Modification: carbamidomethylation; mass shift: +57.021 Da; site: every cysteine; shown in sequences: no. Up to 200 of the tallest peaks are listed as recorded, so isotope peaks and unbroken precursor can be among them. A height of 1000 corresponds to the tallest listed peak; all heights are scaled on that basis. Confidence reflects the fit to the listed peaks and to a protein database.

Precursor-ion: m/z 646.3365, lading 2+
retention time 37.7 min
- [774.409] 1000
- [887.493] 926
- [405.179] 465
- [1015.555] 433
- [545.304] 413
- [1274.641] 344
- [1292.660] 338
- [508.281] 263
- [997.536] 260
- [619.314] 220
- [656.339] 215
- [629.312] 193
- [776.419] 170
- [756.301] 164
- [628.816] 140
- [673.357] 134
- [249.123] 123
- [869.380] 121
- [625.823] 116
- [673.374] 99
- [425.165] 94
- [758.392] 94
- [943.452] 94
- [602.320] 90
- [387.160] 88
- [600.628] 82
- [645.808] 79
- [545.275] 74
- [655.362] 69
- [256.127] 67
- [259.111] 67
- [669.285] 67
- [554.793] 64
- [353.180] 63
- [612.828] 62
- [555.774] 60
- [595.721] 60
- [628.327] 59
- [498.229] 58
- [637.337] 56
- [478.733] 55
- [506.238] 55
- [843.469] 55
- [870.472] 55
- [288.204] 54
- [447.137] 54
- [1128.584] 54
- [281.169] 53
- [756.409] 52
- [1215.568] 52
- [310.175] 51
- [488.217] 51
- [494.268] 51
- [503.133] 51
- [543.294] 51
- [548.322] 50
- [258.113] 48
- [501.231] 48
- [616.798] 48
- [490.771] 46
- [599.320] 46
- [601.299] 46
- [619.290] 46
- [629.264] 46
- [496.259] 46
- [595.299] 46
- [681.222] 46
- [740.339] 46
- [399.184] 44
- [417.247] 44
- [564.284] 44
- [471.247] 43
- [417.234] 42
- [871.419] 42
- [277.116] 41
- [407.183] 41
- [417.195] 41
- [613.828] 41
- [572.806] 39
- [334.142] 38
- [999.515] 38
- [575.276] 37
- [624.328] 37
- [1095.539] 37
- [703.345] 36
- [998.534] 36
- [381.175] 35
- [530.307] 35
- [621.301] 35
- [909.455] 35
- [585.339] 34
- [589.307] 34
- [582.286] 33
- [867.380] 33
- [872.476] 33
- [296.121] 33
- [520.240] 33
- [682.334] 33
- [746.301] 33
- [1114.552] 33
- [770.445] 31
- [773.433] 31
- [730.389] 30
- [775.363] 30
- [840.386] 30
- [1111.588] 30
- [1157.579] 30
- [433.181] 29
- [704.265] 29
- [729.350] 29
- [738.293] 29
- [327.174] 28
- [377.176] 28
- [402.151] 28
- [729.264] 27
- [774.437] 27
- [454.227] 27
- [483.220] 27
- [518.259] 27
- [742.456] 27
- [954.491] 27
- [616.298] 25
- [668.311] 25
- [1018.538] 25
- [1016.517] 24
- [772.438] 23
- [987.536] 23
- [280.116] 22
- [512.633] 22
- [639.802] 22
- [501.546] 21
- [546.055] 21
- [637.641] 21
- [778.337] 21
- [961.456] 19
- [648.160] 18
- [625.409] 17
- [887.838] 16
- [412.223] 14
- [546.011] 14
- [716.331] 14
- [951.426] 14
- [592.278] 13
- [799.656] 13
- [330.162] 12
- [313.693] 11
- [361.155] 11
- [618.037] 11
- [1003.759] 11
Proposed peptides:
  FEQLTQQEIR | 99%
Elemental formula: C56H90N16O19; Monoisotopic mass: 1290.6568 Da; Error: +1.3 ppm; Share of listed intensity explained: 47%; Cleavages seen: 8 of 9; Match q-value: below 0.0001; Order not fixed by the main ion series: I9-R10
Peak labels: 249.123 a2, 259.111 b2-H2O, 277.116 b2, 288.204 y2, 377.176 a3, 387.160 b3-H2O, 405.179 b3, 417.247 y3, 501.231 b4-NH3, 508.281 y8(2+), 518.259 b4, 545.304 y4, 564.284 y9-NH3(2+), 572.806 y9(2+), 601.299 b5-H2O, 619.314 b5, 637.337 precursor-H2O(2+), 655.362 y5-H2O, 656.339 y5-NH3, 673.357 y5, 729.350 b6-H2O, 756.409 y6-H2O, 774.409 y6, 870.472 y7-NH3, 887.493 y7, 997.536 y8-H2O, 998.534 y8-H2O+i, 1015.555 y8

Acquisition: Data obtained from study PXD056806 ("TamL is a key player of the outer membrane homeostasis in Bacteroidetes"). The sample comes from Flavobacterium johnsoniae. Sample details: medium: CYE medium. Proteins were digested with trypsin. The peptides were measured on timsTOF Pro.